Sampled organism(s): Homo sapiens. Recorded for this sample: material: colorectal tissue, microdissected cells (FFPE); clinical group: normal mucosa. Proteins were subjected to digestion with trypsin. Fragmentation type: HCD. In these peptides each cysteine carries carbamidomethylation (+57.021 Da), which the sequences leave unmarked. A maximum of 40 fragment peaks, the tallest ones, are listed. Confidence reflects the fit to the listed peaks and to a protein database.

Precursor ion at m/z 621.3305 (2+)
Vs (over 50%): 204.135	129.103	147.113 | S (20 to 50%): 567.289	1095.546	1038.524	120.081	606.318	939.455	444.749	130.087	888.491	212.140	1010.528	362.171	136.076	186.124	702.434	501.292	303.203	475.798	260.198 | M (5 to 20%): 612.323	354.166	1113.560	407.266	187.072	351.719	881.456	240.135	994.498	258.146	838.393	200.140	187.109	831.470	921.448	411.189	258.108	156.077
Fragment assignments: 147.113 is y1+ +K | 204.135 is y2+ +G | 303.203 is y3+ +V | 702.434 is y7+ | 351.719 is y7++ | 831.470 is y8+ +E | 888.491 is y9+ +G | 444.749 is y9++ | 501.292 is y10++ +L | 354.166 is b3+ +[Gln->pyro-Glu]-QEL | 411.189 is b4+ +G | 939.455 is b9+ | 1038.524 is b10+ +V | 1095.546 is b11+ +G | 129.103 is y1-H2O+ | 130.087 is y1-NH3+ | 186.124 is y2-H2O+ | 187.109 is y2-NH3+ | 921.448 is b9-H2O+ | 1010.528 is a10+ | 612.323 is parent-H2O++ | 187.072 is int. GE | 240.135 is int. TVG-H2O | 258.108 is int. GEA | 258.146 is int. TVG
Sequence: [Gln->pyro-Glu]-QELGEARATVGK
Confidence in the match: 0.99
Could also be: -
PTMs: cyclisation to pyroglutamate on the N-terminus
Molecular formula: C52H88N16O19
Calculated mass: 1240.6412 Da
Error: +4.3 ppm
Bond coverage: 7 of 11
Protein's organism: Homo sapiens
Observed mass: 1240.646 Da